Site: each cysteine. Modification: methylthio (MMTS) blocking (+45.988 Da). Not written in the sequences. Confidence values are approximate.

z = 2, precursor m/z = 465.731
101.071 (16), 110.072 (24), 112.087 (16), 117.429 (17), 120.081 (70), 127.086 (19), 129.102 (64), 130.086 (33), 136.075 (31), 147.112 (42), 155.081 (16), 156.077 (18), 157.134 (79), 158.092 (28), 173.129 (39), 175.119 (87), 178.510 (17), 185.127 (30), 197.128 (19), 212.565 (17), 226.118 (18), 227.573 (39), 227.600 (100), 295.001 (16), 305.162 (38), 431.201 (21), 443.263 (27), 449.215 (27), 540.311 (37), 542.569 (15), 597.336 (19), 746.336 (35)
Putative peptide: IACGPPQAK (99%)
PTMs: only the fixed ones
Chemical formula: C39H67N11O11S2
Theoretical neutral mass: 929.4463 Da
Share of listed intensity explained: 35%
Bonds covered: 5 of 8
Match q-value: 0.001
Species: Homo sapiens
Precursor neutral mass: 929.447 Da
Assignments: {"immonium Q": 101.071, "y1-H2O": 129.102, "y1-NH3": 130.086, "y1": 147.112, "a2": 157.134, "b2": 185.127, "y4": 443.263, "y5": 540.311, "y6": 597.336, "y7": 746.336}

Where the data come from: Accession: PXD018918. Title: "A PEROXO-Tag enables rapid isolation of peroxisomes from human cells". Organism(s): Homo sapiens. Sample details: strain: HEK293T; material: whole-cell lysate; extract: none (whole-cell digest); pool: Control-PEROXO and HA-PEROXO cells combined, high pH fractionated. Protease for the digest: trypsin. Acquisition was done on Q Exactive HF-X.